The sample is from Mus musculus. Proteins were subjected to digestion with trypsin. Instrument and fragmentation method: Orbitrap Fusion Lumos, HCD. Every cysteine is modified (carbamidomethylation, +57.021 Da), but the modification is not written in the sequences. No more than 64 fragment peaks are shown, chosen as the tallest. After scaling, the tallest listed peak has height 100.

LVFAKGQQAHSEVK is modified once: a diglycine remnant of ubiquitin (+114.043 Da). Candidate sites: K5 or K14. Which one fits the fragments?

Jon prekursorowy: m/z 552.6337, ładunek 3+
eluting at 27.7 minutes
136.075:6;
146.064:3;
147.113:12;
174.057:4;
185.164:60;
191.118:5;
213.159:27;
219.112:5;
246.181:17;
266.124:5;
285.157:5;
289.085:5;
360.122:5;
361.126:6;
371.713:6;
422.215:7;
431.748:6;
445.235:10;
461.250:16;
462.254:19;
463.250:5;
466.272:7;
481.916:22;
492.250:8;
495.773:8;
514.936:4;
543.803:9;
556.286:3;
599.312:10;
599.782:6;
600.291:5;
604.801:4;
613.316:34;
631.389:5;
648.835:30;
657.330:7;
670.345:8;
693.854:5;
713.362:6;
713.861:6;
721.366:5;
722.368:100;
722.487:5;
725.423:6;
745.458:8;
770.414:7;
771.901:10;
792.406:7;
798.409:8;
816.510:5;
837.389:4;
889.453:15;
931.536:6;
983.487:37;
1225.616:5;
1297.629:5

site: K5 | peptide: LVFAK(gg)GQQAHSEVK. The modification must be on K5, not on K14, to fit y2 at 246.181, y4 at 462.254 and y9 at 983.487.

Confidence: confident, 99%
Ion assignments: 147.11 [y1] | 246.18 [y2] | 462.25 [y4] | 599.31 [y5] | 670.35 [y6] | 798.41 [y7] | 983.49 [y9] | 492.25 [y9^2] | 1225.62 [y10] | 613.32 [y10^2] | 648.84 [y11^2] | 722.37 [y12^2] | 481.92 [y12^3] | 771.90 [y13^2] | 514.94 [y13^3] | 213.16 [b2] | 604.80 [y10-17^2] | 713.36 [y12-18^2] | 713.86 [y12-17^2] | 185.16 [a2] | 191.12 [int(FA-28)] | 219.11 [int(FA)] | 461.25 [int(FAK(gg))] | 556.29 [int(K(gg)GQQ)]